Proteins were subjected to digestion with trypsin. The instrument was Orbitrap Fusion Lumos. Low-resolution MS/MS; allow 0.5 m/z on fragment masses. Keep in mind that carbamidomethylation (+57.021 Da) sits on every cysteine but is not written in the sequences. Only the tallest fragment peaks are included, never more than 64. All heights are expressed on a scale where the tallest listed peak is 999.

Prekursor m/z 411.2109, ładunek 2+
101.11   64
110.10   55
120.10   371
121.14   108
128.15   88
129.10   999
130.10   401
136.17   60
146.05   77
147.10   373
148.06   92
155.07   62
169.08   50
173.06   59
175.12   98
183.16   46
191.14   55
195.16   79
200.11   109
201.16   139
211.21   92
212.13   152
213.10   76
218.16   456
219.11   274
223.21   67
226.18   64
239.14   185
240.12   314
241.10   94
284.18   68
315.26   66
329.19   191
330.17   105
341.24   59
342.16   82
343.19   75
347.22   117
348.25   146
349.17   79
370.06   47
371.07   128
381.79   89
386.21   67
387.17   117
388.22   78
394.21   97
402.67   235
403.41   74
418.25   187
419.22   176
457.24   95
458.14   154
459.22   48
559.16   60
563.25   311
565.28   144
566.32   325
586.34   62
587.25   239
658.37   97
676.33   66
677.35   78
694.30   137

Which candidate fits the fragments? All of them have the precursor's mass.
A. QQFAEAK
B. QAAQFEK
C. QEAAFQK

A = QQFAEAK.

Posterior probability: 99%
Labelled peaks: {"101.11": "a1", "120.10": "imm F", "129.10": "y1-H2O", "147.10": "y1", "200.11": "y2-H2O", "201.16": "y2-NH3", "218.16": "y2", "239.14": "b2-H2O", "240.12": "b2-NH3", "329.19": "y3-H2O", "347.22": "y3", "386.21": "b3-H2O", "387.17": "b3-NH3", "418.25": "y4", "457.24": "b4-H2O", "458.14": "b4-NH3", "459.22": "b4-NH3 isotope", "565.28": "y5", "586.34": "b5-H2O", "587.25": "b5-NH3", "658.37": "b6-NH3", "676.33": "y6-NH3"}